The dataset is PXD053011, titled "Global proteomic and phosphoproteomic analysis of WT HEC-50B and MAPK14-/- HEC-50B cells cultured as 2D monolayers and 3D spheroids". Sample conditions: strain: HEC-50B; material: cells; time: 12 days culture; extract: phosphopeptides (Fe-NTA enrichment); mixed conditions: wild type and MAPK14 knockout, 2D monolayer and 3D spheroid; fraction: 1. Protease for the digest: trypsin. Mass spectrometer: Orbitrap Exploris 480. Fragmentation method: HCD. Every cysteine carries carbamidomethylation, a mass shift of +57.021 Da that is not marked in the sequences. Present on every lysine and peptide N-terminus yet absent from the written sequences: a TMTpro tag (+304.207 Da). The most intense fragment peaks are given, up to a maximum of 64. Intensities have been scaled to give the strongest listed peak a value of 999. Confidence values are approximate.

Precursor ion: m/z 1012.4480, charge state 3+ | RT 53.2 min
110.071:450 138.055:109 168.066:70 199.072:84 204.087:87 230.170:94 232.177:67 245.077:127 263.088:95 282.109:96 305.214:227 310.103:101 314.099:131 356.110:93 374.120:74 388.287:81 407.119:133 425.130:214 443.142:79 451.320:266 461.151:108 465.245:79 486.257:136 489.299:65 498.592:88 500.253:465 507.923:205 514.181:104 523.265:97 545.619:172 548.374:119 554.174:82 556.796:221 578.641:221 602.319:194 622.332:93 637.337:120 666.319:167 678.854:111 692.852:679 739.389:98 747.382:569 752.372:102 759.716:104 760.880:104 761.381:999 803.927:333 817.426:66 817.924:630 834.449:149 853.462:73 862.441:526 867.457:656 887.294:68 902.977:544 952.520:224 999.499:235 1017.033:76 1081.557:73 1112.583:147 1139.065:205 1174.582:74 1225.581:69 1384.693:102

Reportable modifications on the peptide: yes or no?
Reportable modification: yes; phosphorylation on S22.

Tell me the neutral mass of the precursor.
3034.322 Da. Working: subtract the proton mass 1.00728 from the m/z, then multiply by 3.

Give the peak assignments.
Imm-H	110.071
y2-H2O	245.077
y2	263.088
whole tag	305.214
y3-H2O	374.120
y4-H3PO4	461.151
b1	465.245
b7^2	500.253
b8^2	556.796
b4	666.319
b11^2	692.852
b12-H2O^2	752.372
b12^2	761.381
b13^2	817.924
a6	834.449
b6	862.441
b14^2	867.457
b15^2	902.977
b7	999.499
b17^2	1017.033
b18^2	1081.557
b8	1112.583
b19^2	1139.065
b20^2	1174.582
b11	1384.693

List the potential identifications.
CGSGPVHISGQHLVAVEEDAES[Phospho]EDE (confident, 99%)

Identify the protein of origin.
Nucleophosmin (NPM1, P06748), residues 104 to 128.